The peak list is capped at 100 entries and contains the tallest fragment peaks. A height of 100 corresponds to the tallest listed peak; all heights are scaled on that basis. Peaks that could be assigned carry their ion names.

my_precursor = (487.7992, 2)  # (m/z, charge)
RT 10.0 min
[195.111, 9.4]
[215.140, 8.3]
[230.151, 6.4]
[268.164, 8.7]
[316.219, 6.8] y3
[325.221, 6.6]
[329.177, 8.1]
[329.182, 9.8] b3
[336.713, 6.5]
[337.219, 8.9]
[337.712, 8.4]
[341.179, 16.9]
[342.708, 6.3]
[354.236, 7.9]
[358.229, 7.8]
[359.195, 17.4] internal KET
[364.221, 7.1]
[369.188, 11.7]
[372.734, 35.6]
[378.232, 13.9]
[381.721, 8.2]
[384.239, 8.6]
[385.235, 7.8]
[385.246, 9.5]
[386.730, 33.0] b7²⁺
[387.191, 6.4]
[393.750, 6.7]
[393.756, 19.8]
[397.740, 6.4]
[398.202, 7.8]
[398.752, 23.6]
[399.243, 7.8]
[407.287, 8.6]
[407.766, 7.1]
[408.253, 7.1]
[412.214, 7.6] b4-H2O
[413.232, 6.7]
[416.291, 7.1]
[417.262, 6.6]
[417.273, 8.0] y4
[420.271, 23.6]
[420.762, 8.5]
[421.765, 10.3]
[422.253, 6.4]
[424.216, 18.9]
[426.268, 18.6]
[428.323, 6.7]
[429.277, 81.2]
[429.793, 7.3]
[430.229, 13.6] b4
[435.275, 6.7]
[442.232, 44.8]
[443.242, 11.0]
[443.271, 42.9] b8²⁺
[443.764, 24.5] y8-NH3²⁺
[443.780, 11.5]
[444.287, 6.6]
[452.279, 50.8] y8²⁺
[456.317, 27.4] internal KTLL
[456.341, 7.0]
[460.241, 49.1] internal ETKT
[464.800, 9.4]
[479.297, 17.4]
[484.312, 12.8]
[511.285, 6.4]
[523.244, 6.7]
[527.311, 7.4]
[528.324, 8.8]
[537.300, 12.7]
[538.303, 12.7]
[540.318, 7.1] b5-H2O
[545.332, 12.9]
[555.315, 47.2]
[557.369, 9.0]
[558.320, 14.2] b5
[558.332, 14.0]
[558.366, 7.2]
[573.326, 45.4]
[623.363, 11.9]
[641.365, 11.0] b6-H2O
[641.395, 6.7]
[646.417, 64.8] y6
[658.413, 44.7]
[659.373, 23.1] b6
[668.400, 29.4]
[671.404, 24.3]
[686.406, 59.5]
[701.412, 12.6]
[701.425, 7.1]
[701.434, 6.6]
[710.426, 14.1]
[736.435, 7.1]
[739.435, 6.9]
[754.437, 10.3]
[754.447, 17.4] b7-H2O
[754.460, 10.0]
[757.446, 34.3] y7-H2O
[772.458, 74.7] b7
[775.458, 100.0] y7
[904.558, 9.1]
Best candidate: AKETKTLLA (0.99)
Matched intensity: 37%
Bonds covered: 8 of 8
Organism: Mus musculus
Order not shown by the fragments: none

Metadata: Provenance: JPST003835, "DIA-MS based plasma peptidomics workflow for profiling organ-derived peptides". The biological source of the sample is Mus musculus. Sample details: material: muscle; extract: endogenous peptide extract. Take into account that no protease digestion was applied to these peptides. The measurements were made on timsTOF HT.